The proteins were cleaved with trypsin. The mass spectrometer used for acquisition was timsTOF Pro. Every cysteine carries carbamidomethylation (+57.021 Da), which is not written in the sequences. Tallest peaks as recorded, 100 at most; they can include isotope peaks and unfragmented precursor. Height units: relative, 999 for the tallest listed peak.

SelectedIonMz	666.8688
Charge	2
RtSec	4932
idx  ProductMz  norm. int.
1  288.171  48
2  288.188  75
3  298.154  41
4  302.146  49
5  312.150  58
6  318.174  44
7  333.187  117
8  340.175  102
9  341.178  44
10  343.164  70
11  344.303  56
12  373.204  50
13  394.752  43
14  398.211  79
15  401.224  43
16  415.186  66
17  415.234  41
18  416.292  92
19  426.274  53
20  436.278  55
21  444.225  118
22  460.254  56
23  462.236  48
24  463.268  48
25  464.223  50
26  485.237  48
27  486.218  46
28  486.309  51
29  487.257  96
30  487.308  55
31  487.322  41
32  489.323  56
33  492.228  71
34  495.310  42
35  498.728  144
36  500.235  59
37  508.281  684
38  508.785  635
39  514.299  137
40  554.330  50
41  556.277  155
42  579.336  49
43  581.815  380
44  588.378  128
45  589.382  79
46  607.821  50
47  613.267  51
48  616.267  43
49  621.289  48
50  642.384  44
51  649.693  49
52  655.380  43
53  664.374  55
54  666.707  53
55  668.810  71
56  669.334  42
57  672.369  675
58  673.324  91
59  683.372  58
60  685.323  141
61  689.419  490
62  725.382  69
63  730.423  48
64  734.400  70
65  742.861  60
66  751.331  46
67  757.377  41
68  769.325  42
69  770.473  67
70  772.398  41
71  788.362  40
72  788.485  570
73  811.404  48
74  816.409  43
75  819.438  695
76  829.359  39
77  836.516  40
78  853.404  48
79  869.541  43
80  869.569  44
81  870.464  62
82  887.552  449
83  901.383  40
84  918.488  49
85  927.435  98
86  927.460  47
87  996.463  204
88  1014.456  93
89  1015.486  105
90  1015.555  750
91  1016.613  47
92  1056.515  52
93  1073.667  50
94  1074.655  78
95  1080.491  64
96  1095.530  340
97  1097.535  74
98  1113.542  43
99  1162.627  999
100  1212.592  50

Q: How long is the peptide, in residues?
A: Its length is 11 residues.

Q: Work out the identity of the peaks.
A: y2 +WK 333.187; y3 +E 462.236; y5 +PL 672.369; y6 +F 819.438; y8 +PV 1015.555; y8^2 508.281; y9 +F 1162.627; y9^2 581.815; b4 415.234; b5 +V 514.299; y3-H2O 444.225; a5 486.309; internal PVFPL 554.330; internal PVFPLE 683.372; y8^2 13C 508.785

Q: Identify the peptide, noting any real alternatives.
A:
#1 LGFPVFPLEWK, probability 99%
Probable second peptide in the scan: LAGDAQELESVVVTTALGVK, charge 3, m/z 667.37; its peaks: y5 487.322; y7 689.419; y8 788.485; y9 887.552; b9 927.435; b11 1113.542